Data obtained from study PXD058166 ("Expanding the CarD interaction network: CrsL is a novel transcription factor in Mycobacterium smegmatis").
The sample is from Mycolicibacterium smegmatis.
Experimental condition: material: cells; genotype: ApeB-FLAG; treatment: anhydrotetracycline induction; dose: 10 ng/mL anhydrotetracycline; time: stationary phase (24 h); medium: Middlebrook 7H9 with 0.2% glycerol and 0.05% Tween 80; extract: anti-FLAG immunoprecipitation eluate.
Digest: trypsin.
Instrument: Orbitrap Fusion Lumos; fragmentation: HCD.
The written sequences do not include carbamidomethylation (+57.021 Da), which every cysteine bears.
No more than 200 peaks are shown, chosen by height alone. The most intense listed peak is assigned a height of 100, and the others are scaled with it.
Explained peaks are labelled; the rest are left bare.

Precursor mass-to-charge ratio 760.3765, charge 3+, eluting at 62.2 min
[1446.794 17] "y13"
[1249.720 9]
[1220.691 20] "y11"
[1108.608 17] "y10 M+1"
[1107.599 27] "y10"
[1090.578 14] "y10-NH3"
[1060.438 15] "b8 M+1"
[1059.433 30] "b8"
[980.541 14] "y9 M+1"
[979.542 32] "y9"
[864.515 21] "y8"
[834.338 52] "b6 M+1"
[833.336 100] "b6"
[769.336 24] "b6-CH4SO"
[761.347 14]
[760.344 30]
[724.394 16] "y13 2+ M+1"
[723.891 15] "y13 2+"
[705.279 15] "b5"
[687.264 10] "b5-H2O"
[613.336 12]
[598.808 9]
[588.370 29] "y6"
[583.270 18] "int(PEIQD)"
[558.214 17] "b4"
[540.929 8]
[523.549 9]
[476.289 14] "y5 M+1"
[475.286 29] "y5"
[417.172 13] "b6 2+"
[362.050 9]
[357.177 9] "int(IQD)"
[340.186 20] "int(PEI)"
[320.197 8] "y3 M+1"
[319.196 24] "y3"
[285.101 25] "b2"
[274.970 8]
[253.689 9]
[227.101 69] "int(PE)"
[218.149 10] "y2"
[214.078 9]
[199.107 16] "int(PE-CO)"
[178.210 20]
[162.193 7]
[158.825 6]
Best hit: HM[+15.9949]WSFQPEIQDYLLGVTAK - secure, 99%
Chemical formula: C105H155N25O30S; Bonds covered: 12 of 18; Measured neutral mass: 2278.108 Da